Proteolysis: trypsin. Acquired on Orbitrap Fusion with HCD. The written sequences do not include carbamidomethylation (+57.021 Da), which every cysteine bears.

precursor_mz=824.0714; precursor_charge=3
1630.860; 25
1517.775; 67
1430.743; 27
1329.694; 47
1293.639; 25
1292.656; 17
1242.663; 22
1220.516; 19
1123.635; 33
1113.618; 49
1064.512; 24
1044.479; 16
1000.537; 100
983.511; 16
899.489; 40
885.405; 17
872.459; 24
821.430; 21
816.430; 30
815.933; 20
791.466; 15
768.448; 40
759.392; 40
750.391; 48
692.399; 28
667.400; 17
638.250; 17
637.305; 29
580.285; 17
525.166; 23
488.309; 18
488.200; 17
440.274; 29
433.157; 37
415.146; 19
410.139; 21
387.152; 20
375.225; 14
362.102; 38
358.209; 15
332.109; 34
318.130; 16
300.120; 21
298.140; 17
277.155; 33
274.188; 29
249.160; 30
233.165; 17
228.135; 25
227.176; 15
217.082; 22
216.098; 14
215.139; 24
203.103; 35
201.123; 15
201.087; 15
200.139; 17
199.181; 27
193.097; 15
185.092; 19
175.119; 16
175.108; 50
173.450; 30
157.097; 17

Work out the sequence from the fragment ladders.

Given a precursor m/z of 824.0714 and a charge of 3+, the neutral mass equals 2469.192 Da.

y ions, from the C-terminus, starting at water plus a proton (19.018):
y? 440.274: +421.256 = an open gap
y? 667.400: +227.126 = a gap that could be A + R, or L/I + N, or Q + V
y? 768.448: +101.048 = T
y? 899.489: +131.041 = M
y? 1000.537: +101.048 = T
y? 1113.618: +113.081 = L/I
y? 1242.663: +129.045 = E
y? 1329.694: +87.031 = S
y? 1430.743: +101.049 = T
y? 1517.775: +87.032 = S
y? 1630.860: +113.085 = L/I
MH+ - last y ion: 839.34 = an open gap

The b ions, taken from the N-terminus, build up from a proton (1.007):
b2 203.103: +202.096 = a gap that could be A + M, or T + T
b3 318.130: +115.027 = D
b4 433.157: +115.027 = D

Joining the ladders at b 433.157 and y 1630.860: 407.19 = an open gap

Result: <gap 202.096>DD<gap 407.19>LSTSELTMT<gap 227.126><gap 421.256>, incomplete where a mass is shown. Each L may be isoleucine.

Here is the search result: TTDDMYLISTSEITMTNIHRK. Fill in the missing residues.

TT weighs 202.095, for the gap of 202.096.
MYL weighs 407.188, for the gap of 407.19.
NI weighs 227.127, for the gap of 227.126.
HRK weighs 421.255, for the gap of 421.256.
Total: 2469.188 Da calculated, 2469.192 Da from the precursor.

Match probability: 0.99
Fragment ions:
m/z 440.274: y_3
m/z 667.400: y_5
m/z 768.448: y_6
m/z 899.489: y_7
m/z 1000.537: y_8
m/z 1113.618: y_9
m/z 1242.663: y_10
m/z 1329.694: y_11
m/z 1430.743: y_12
m/z 1517.775: y_13
m/z 759.392: y_13²⁺
m/z 1630.860: y_14
m/z 815.933: y_14²⁺
m/z 203.103: b_2
m/z 318.130: b_3
m/z 433.157: b_4
m/z 983.511: y_8-NH3
m/z 750.391: y_13-H2O²⁺
m/z 185.092: b_2-H2O
m/z 300.120: b_3-H2O
m/z 415.146: b_4-H2O
m/z 175.108: a_2
m/z 199.181: int(LI-CO)
m/z 200.139: int(NI-CO)
m/z 201.123: int(IS)
m/z 215.139: int(IT)
m/z 216.098: int(TN)
m/z 217.082: int(TD)
m/z 227.176: int(LI)
m/z 228.135: int(NI)
m/z 249.160: int(YL-CO)
m/z 277.155: int(YL)
m/z 332.109: int(TDD)
m/z 362.102: int(DDM)
m/z 410.139: int(DMY)
m/z 525.166: int(DDMY)
m/z 816.430: y_14²⁺ 13C